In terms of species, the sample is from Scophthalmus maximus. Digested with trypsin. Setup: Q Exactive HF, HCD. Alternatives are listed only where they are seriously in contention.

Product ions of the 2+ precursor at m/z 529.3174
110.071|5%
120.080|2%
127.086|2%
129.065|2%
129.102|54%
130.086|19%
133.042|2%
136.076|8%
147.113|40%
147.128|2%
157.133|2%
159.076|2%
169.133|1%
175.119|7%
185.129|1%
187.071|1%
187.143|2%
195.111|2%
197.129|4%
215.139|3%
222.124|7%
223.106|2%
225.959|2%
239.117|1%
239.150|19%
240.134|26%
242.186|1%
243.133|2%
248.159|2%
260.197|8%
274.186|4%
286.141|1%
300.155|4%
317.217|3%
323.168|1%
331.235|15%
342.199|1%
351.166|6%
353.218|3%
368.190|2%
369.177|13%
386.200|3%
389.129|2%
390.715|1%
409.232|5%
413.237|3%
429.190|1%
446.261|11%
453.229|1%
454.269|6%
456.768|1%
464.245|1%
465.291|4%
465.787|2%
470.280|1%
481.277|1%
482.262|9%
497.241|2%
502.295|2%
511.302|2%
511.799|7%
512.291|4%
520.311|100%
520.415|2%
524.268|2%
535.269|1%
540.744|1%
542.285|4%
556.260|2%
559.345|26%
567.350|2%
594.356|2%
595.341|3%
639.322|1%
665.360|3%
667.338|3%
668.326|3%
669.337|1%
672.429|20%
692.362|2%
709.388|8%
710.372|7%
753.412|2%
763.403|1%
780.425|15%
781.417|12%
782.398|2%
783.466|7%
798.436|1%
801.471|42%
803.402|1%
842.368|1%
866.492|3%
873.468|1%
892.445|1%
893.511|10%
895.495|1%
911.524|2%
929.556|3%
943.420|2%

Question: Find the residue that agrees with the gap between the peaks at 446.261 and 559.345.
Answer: Gap: 113.084 | Match: leucine or isoleucine (L/I) | Residue mass: 113.084

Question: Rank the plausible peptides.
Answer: QKEILDAIK
Confidence: 99%
Could also be: none in contention

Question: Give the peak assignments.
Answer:
147.11 y1
260.20 y2
331.24 y3
446.26 y4
559.35 y5
672.43 y6
801.47 y7
465.29 y8²⁺
386.20 b3
798.44 b7
911.52 b8
129.10 y1-H2O
130.09 y1-NH3
242.19 y2-H2O
783.47 y7-H2O
239.15 b2-H2O
240.13 b2-NH3
368.19 b3-H2O
369.18 b3-NH3
481.28 b4-H2O
482.26 b4-NH3
594.36 b5-H2O
595.34 b5-NH3
709.39 b6-H2O
710.37 b6-NH3
780.43 b7-H2O
390.72 b7-H2O²⁺
893.51 b8-H2O
520.31 prec-H2O²⁺
157.13 int AI-CO
159.08 int DA-CO
185.13 int AI
187.07 int DA
215.14 int EI-CO
243.13 int EI
300.16 int LDA
413.24 int ILDA